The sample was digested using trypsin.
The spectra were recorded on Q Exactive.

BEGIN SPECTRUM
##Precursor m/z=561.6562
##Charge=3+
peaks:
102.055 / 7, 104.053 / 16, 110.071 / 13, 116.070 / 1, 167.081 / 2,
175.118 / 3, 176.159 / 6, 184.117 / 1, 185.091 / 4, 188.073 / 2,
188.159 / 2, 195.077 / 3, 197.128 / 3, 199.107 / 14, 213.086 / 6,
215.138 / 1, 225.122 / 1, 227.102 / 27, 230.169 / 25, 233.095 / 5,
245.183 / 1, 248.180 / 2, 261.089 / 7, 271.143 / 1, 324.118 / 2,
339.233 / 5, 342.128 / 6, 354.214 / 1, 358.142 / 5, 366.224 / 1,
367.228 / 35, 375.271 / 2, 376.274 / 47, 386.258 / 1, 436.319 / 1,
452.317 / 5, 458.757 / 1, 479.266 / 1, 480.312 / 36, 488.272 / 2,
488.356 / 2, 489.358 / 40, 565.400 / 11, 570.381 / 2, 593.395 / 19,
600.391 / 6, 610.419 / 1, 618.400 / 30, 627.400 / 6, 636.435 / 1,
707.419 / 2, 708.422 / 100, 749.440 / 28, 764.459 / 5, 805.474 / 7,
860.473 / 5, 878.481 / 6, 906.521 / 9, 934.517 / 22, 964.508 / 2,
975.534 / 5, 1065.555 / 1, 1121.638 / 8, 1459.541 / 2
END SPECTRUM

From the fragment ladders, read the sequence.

The precursor m/z of 561.6562 at charge 3+ translates to a neutral mass of 1681.947 Da.

y series, reading in from the C-terminus, initial value water plus a proton (19.018):
y1 376.274: +357.256 = K(+229.16)
y2 489.358: +113.084 = L/I
y3 618.400: +129.042 = E
y4 749.440: +131.040 = M
y5 878.481: +129.041 = E
y6 975.534: +97.053 = P
From the last y ion up to MH+: 707.42 = a gap of unknown composition

b series, N-terminal residue first, counted from a proton (1.007):
b1 367.228: +366.221 = H with the terminal +229.16
b2 480.312: +113.084 = L/I
b3 593.395: +113.083 = L/I
b4 708.422: +115.027 = D
b5 805.474: +97.052 = P
b6 934.517: +129.043 = E
b7 1065.555: +131.038 = M
Remaining mass between the last b ion and MH+ - H2O: 599.39 = a gap of unknown composition

The sequence assigned to this spectrum is [TMT6plex]-HLIDPEMELK[TMT6plex], and its computed mass is 1681.948 Da. The masses do not tell L from I, so that choice is not read from the ladders.

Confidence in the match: 99%
Fragment matches:
mz,ion
708.422,b4
376.274,y1
489.358,y2
480.312,b2
367.228,b1
618.400,y3
749.440,y4
227.102,int(PE)
230.169,intact tag
934.517,b6
593.395,b3
104.053,immonium M
199.107,int(PE-CO)
110.071,immonium H
565.400,a3
906.521,a6
805.474,b5
102.055,immonium E
261.089,int(EM)
342.128,int(DPE)
213.086,int(DP)
600.391,y3-H2O
878.481,y5
358.142,int(PEM)
233.095,int(EM-CO)
860.473,y5-H2O
975.534,y6
339.233,a1
452.317,a2
185.091,int(DP-CO)
488.272,y6++
324.118,int(DPE-H2O)
184.117,b1++
479.266,y6-H2O++
1065.555,b7
458.757,b6-H2O++
245.183,y2++